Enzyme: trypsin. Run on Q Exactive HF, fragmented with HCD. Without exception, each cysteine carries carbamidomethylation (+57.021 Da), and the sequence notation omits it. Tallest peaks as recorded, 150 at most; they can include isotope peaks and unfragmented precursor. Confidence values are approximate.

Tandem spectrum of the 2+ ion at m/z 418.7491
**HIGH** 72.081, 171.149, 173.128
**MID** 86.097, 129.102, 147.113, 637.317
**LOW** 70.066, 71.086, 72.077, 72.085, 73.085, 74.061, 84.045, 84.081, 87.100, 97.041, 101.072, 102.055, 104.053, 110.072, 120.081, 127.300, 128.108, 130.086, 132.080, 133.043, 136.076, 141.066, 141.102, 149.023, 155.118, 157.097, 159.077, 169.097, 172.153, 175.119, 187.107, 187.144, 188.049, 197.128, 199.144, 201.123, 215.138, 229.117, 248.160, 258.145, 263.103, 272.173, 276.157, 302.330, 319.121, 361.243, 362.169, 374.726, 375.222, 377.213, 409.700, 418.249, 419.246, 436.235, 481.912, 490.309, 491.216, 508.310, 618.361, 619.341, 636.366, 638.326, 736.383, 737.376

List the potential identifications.
TVQFLTK
Confidence: 99%

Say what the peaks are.
imm. V at 72.081; imm. V M+1 at 73.085; a1 at 74.061; imm. Q-NH3 at 84.045; imm. K-NH3 at 84.081; imm. L/I at 86.097; imm. L/I M+1 at 87.100; imm. Q at 101.072; imm. F at 120.081; y1-H2O at 129.102; y1-NH3 at 130.086; y1 at 147.113; a2 at 173.128; internal-LT-CO at 187.144; internal-LT-H2O at 197.128; b2 at 201.123; internal-LT at 215.138; y2 at 248.160; y3 at 361.243; y4-H2O at 490.309; y4 at 508.310; y5-H2O at 618.361; y5-NH3 at 619.341; y5 at 636.366

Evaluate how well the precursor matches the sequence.
m/z calculated: 418.7475. Resulting error: +3.9 ppm.